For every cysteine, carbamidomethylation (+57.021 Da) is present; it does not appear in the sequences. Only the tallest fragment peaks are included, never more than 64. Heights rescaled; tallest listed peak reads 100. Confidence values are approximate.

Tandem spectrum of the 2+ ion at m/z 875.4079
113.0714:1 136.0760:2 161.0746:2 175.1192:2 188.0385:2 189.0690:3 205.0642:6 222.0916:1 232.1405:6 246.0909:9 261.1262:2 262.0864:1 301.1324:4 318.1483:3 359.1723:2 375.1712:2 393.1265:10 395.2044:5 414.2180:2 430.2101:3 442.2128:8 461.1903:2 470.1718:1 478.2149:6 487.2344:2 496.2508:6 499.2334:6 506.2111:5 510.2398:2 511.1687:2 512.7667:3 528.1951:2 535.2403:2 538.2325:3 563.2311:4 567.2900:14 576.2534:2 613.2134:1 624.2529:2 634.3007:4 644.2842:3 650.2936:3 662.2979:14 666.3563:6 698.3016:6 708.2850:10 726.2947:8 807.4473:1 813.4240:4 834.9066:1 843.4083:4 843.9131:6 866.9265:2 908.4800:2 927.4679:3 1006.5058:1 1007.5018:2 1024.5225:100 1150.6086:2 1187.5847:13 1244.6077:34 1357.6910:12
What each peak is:
175.1192  y1 +R
232.1405  y2 +G
395.2044  y3 +Y
496.2508  y4 +T
567.2900  y5 +A
666.3563  y6 +V
813.4240  y7 +F
927.4679  y8 +N
1024.5225  y9 +P
512.7667  y9 2+
1187.5847  y10 +Y
1244.6077  y11 +G
1357.6910  y12 +L
205.0642  b2 +GM(ox)
262.0864  b3 +G
393.1265  b4 +M
506.2111  b5 +L
563.2311  b6 +G
726.2947  b7 +Y
1006.5058  y9-H2O
1007.5018  y9-NH3
442.2128  b5-CH4SO
499.2334  b6-CH4SO
662.2979  b7-CH4SO
708.2850  b7-H2O
478.2149  a5
535.2403  a6
698.3016  a7
843.4083  precursor-CH4SO 2+
161.0746  internal GM-CO
189.0690  internal GM
359.1723  internal PNF
136.0760  imm(Y)
843.9131  precursor-CH4SO 2+ isotope
Possible sequences: {"GM(ox)GMLGYPNFVATYGR": "moderate, 75%", "GMGM(ox)LGYPNFVATYGR": "very weak, 25%"}
Protein match: RNA-binding protein Musashi homolog 2 (MSI2, Q96DH6); Measured neutral mass: 1748.801 Da

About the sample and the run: Taxonomy: Homo sapiens. Sample details: strain: Jurkat; extract: K-GG peptide immunoprecipitation; method: SILAC triple labelling (light/medium/heavy), basic reversed-phase fractionation; fraction: basic reversed-phase fraction 7. The experiment used HCD for fragmentation.